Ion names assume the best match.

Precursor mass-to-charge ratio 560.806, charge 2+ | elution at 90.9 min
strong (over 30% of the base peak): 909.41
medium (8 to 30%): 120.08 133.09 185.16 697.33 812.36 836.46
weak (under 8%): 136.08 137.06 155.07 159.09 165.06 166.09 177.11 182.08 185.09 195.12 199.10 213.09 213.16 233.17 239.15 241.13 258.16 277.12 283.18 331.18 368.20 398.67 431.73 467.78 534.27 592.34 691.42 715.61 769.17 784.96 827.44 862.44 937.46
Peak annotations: imm(F) at 120.08, imm(Y) at 136.08, y1 at 182.08, a2 at 185.16, b2 at 213.16, b5 at 592.34, b6 at 691.42
ID: VLLHEVFTY
Estimated probability: 0.95
Alternative assignments: nothing close
Formula: C55H81N11O14
Calculated monoisotopic mass: 1119.5964 Da
Bonds covered: 4 of 8
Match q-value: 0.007
Protein: Tyrosine-protein kinase Srms (SRMS, Q9H3Y6)
Location: 414-422
Organism: Homo sapiens
Neutral mass: 1119.597 Da
Residues the ladder does not order: V1-L2, L3-E5, F7-T8

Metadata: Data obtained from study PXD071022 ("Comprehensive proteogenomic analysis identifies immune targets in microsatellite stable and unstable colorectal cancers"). Organism of origin: Homo sapiens. Conditions of this sample: material: primary tumor tissue (colon); clinical group: colorectal adenocarcinoma; extract: HLA class I peptides (W6/32 immunoprecipitation). The peptides were measured without protease digestion. Source instrument: Orbitrap Ascend.